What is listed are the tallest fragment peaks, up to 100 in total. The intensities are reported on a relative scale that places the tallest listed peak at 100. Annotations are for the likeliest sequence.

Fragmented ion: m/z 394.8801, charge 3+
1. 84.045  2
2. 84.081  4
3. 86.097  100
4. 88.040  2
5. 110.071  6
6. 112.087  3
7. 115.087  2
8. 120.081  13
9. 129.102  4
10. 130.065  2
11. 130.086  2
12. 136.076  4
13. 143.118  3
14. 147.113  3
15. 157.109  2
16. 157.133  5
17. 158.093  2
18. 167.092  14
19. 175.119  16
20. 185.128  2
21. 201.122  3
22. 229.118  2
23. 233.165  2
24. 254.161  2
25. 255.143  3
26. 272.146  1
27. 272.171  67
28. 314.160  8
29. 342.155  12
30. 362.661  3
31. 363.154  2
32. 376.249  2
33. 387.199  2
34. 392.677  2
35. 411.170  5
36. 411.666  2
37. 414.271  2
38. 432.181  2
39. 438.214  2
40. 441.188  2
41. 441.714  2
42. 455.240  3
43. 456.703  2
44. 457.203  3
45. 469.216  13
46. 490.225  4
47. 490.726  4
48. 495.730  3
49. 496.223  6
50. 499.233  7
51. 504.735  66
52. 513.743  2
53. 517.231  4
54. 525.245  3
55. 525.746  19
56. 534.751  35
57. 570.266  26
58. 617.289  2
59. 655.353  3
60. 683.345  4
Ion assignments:
mz,ion
86.097,L/I immonium
272.171,y(2)+
570.266,b(4)+
175.119,y(1)+
167.092,a(1)+
120.081,F immonium
342.155,b(2)+
314.160,a(2)+
110.071,H immonium
683.345,b(5)+
255.143,y(2)-NH3+
201.122,internal-LD-CO
455.240,b(3)+
655.353,a(5)+
112.087,R-NH3 immonium
229.118,internal-LD
88.040,D immonium
387.199,y(3)+
158.093,y(1)-NH3+
254.161,y(2)-H2O+
157.109,y(1)-H2O+
Best hit: (cam)-HFLDIIDPR - low, 45% or H(cam)FLDIIDPR - very low, 30%
Measured neutral mass: 1181.618 Da

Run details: Material from Mus musculus was analysed. Proteolytic enzyme: trypsin. The mass spectrometer used was Q Exactive Plus, with HCD as the fragmentation method.